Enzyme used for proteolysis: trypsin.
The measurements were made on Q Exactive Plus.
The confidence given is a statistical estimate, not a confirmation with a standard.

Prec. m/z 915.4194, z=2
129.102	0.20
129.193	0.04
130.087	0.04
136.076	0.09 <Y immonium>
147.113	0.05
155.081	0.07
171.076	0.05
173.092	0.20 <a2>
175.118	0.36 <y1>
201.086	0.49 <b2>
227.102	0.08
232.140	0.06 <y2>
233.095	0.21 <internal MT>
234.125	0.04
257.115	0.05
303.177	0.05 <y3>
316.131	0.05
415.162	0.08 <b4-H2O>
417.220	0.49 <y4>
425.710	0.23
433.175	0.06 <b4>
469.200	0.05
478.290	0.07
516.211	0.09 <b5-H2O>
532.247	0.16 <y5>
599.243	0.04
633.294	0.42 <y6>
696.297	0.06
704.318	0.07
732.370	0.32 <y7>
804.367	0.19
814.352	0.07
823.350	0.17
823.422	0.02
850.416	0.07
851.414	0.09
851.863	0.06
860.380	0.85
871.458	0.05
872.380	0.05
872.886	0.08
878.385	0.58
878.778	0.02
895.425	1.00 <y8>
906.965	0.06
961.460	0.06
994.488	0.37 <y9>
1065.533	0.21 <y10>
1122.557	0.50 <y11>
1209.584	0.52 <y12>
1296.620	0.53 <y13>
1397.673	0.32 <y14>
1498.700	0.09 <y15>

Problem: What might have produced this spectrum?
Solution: AEMTTSSGAVYVTDNAGR (0.99)

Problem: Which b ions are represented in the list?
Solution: b2 and b4.